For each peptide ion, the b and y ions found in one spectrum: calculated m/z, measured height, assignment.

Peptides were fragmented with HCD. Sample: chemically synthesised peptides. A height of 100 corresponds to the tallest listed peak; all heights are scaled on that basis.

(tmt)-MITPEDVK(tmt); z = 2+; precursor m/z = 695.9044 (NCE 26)
360.21 3 y4++
361.21 40 b1
376.28 22 y1
408.74 3 y5++
474.29 48 b2
475.34 100 y2
575.34 74 b3
590.37 11 y3
801.44 10 b5
816.47 81 y5
916.46 86 b6
917.51 62 y6
1015.53 10 b7
1030.60 36 y7

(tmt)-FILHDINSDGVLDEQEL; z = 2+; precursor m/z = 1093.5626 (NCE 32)
132.10 5 y1
377.24 6 b1
389.20 7 y3
490.32 15 b2
585.33 11 b8++
603.41 25 b3
642.84 27 b9++
671.35 100 b10++
720.89 64 b11++
740.47 19 b4
777.43 20 b12++
834.94 48 b13++
855.49 45 b5
899.46 25 b14++
963.49 18 b15++
968.58 26 b6
1028.02 17 b16++
1082.62 16 b7
1284.68 25 b9
1440.77 21 b11
1553.85 6 b12
1668.88 8 b13

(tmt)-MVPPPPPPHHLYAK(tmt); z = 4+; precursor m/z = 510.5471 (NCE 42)
361.21 21 b1
376.28 7 y1
430.76 5 y5++
447.31 8 y2
460.28 100 b2
499.29 5 y6++
547.82 4 y7++
557.33 2 b3
596.35 16 y8++
610.38 15 y3
644.87 5 y9++
693.40 1 y10++
723.46 11 y4
860.52 6 y5
997.58 2 y6
1094.63 2 y7

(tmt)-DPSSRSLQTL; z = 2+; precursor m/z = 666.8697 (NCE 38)
132.10 5 y1
233.15 10 y2
345.20 100 b1
361.21 2 y3
386.71 9 b5++
430.23 5 b6++
442.25 1 b2
486.77 4 b7++
529.28 6 b3
550.80 12 b8++
601.32 10 b9++
616.31 5 b4
717.43 1 y6
804.46 1 y7
891.49 1 y8
972.53 3 b7
988.54 81 y9

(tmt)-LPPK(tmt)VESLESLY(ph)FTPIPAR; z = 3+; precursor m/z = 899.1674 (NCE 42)
175.12 45 y1
246.16 6 y2
343.21 67 y3
343.25 100 b1
440.31 7 b2
447.81 7 b4++
456.29 4 y4
497.35 5 b5++
553.35 39 y5
561.87 12 b6++
605.38 14 b7++
654.39 11 y6
661.93 8 b8++
726.45 15 b9++
769.96 17 b10++
801.46 15 y7
826.51 5 b11++
948.02 3 b12++
1021.55 2 b13++
1044.49 8 y8
1157.58 2 y9
1177.15 4 b16++
1244.61 9 y10
1373.65 3 y11
1573.77 3 y13